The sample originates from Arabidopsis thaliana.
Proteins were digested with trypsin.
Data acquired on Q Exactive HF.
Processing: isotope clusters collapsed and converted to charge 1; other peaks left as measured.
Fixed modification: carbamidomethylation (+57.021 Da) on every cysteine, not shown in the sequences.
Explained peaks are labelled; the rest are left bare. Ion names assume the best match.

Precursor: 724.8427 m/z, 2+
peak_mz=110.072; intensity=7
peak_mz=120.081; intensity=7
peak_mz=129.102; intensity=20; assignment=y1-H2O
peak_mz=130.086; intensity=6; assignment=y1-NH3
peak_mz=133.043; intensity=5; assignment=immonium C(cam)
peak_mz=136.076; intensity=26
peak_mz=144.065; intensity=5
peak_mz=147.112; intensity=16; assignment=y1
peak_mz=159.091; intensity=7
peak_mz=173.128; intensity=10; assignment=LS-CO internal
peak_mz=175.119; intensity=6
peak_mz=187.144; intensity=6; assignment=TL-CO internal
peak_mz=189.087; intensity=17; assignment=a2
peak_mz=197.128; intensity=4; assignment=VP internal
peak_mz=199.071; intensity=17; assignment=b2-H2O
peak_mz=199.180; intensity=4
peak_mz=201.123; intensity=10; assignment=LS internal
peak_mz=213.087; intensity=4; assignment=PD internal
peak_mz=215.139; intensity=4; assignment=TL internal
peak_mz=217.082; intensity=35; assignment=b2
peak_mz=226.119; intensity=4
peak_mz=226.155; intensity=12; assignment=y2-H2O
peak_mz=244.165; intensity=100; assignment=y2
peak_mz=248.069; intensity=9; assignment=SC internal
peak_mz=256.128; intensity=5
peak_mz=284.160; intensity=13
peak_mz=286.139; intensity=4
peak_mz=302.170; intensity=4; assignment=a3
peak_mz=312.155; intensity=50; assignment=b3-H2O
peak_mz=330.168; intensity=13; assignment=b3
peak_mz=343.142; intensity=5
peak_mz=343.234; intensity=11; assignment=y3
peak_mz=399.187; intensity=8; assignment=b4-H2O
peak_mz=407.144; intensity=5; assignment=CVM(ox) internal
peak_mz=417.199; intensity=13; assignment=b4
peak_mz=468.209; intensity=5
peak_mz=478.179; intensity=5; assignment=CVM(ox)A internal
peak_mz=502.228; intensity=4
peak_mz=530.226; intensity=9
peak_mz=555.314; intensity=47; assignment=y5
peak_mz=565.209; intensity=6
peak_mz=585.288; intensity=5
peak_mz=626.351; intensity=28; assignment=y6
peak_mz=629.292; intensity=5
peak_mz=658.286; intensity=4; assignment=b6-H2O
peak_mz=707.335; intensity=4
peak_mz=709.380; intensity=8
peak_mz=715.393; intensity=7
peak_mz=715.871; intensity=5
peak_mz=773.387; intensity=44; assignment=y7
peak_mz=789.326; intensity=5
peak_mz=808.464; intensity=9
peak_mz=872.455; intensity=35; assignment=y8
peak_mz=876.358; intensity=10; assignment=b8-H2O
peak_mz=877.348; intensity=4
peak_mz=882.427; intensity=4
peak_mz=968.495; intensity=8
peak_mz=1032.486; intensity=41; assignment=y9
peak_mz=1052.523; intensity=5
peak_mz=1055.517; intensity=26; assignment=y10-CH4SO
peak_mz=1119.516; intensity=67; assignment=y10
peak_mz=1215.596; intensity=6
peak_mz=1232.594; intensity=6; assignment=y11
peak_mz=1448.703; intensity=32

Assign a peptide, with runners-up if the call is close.
DTLSCVM(ox)APDVPK
ID confidence: 99%

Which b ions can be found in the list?
b2, b3 and b4.

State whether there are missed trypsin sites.
No site was missed.

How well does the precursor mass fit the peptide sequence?
The m/z calculates to 724.8416, so the error is +1.5 ppm.

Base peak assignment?
The annotation at m/z 244.165 is y2, which stands for the last 2 residues (PK), charge 1+.